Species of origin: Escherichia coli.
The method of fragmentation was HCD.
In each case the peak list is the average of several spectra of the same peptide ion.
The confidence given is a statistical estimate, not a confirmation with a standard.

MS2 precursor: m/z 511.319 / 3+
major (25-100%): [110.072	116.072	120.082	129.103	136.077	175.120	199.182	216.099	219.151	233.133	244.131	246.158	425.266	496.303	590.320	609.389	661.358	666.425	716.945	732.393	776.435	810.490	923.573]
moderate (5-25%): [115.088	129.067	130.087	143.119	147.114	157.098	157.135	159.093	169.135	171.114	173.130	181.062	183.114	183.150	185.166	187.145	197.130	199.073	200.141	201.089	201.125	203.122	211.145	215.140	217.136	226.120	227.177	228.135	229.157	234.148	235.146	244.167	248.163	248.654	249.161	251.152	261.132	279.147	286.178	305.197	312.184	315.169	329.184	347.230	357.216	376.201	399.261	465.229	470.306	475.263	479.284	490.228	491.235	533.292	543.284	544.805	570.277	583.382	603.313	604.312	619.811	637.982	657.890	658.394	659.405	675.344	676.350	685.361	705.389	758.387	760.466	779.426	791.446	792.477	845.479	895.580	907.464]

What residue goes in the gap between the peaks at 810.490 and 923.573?
Gap of 113.083 observed, consistent with residue mass 113.084 for leucine or isoleucine (L/I).

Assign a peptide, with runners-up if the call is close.
VTLRVPGSLIALHR (99%)

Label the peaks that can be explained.
- 110.072: imm H
- 173.130: a2
- 175.120: y1
- 183.114: b2-H2O
- 201.125: b2
- 248.654: y4++
- 305.197: y5++
- 312.184: y2
- 425.266: y3
- 470.306: b4
- 496.303: y4
- 609.389: y5
- 666.425: b6
- 716.945: y13++
- 792.477: b8-H2O
- 810.490: b8
- 895.580: a9
- 923.573: b9

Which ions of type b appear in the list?
b2, b4, b6, b8 and b9.

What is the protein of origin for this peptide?
3-demethoxyubiquinol 3-hydroxylase (ubiF, P75728), residues 128 to 141.

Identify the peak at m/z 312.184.
The peak at m/z 312.184 is y2: the last 2 residues (HR), charge 1+.